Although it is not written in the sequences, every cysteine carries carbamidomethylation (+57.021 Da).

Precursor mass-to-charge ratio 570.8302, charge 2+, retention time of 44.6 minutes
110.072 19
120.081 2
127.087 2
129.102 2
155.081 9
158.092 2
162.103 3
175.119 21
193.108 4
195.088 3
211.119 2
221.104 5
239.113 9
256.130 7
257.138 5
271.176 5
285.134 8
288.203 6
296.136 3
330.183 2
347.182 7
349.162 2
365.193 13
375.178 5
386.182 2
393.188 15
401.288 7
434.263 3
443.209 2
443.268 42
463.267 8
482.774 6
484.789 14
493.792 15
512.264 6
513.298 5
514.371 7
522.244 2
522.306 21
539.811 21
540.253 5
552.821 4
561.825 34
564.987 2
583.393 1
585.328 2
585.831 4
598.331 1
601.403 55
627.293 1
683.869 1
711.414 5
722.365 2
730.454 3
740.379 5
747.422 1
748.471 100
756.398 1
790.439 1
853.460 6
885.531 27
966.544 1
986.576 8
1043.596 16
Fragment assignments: 110.072 -> Imm-H; 120.081 -> Imm-F; 127.087 -> a2; 155.081 -> b2; 158.092 -> y1-NH3; 175.119 -> y1; 211.119 -> int(TH-CO); 221.104 -> int(TH-H2O); 239.113 -> int(TH); 256.130 -> b3; 257.138 -> int(HF-CO); 271.176 -> y2-NH3; 285.134 -> int(HF); 288.203 -> y2; 296.136 -> int(GTH); 365.193 -> a4; 375.178 -> b4-H2O; 386.182 -> int(THF); 393.188 -> b4; 401.288 -> y3; 434.263 -> y7-H2O++; 443.268 -> y7++; 484.789 -> y8-H2O++; 493.792 -> y8++; 512.264 -> a5; 513.298 -> y9-H2O++; 514.371 -> y4; 522.244 -> b5-H2O; 522.306 -> y9++; 540.253 -> b5; 561.825 -> precursor-H2O++; 583.393 -> y5-H2O; 601.403 -> y5; 627.293 -> b6; 722.365 -> b7-H2O; 730.454 -> y6-H2O; 740.379 -> b7; 748.471 -> y6; 853.460 -> b8; 885.531 -> y7; 966.544 -> b9; 986.576 -> y8; 1043.596 -> y9
Suggested sequence: PGTHFSLILR
Probability: 99%
Mass error: +0.6 ppm
Intensity explained: 87%
Bonds covered: 9 of 9
From protein: Signal-transducing adaptor protein 2 (STAP2, Q9UGK3)
Protein positions: 83-92
Organism: Homo sapiens
Stretches of unproven order: none

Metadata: The sample material stems from Homo sapiens. Fragmentation: HCD.